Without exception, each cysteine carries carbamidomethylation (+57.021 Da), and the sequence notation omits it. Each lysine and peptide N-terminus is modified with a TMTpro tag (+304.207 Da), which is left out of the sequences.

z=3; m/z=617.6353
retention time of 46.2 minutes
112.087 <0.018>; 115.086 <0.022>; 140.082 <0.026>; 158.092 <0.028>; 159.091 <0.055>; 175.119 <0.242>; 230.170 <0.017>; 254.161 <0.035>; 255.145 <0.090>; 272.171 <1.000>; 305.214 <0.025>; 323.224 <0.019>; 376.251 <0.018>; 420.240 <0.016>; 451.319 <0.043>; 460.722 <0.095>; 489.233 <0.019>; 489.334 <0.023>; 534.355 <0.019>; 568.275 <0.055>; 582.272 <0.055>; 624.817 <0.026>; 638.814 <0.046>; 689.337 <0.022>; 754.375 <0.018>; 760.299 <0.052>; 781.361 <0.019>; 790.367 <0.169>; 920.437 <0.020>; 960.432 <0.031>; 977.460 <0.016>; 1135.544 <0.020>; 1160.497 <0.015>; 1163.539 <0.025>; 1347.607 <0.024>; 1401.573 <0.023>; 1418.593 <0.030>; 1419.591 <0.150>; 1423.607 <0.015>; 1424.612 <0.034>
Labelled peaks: immonium R-NH3 = 112.087; y1-NH3 = 158.092; immonium W = 159.091; y1 = 175.119; y2-H2O = 254.161; y2-NH3 = 255.145; y2 = 272.171; cleaved tag = 305.214; b1 = 420.240; b5 2+ = 460.722; b6 2+ = 489.233; b7 2+ = 582.272; b8 2+ = 638.814; b9 2+ = 689.337; b11-H2O 2+ = 781.361; b11 2+ = 790.367; b5 = 920.437; b6-NH3 = 960.432; b6 = 977.460; a7 = 1135.544; b7 = 1163.539
Likeliest peptide: DRDNDGWLTSDPR
Chance of being right: 99%
Elemental formula: C71[13C]7H120N22[15N]2O28
Calculated monoisotopic mass: 1849.8879 Da
Bond coverage: 8 of 12
Cleavage: one end was not made by the enzyme

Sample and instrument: Species: Homo sapiens. The protein sample was treated with trypsin for digestion. Mass spectrometer Orbitrap Exploris 480, fragmentation HCD.